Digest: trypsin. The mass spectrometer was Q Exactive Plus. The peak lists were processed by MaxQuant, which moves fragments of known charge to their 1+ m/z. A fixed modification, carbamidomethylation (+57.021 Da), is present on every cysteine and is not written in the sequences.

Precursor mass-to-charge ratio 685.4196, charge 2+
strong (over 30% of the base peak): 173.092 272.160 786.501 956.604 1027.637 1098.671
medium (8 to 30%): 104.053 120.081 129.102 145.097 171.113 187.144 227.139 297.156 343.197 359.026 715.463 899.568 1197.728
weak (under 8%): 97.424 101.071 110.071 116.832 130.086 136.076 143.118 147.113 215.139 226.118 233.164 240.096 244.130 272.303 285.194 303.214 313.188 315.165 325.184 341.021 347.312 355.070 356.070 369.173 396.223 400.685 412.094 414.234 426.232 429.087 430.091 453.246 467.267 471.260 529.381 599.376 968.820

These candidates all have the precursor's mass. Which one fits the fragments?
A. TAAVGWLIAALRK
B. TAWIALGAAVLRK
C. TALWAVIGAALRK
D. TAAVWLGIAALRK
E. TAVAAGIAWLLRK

(E)
Tally of matched b and y ions: 8 for A, 5 for B, 5 for C, 8 for D and 14 for E.

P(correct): 99%
Peak labels:
ion	m/z
y1-18	129.102
y1-17	130.086
int. AV-28	143.118
a2	145.097
y1	147.113
int. AV	171.113
b2	173.092
b3	272.160
y2	303.214
int. AVAA	313.188
b4-18	325.184
b4	343.197
b5-18	396.223
b5	414.234
b6-18	453.246
b6	471.260
y4	529.381
y11(2+)	599.376
y5	715.463
y6	786.501
y8	956.604
y9	1027.637
y10	1098.671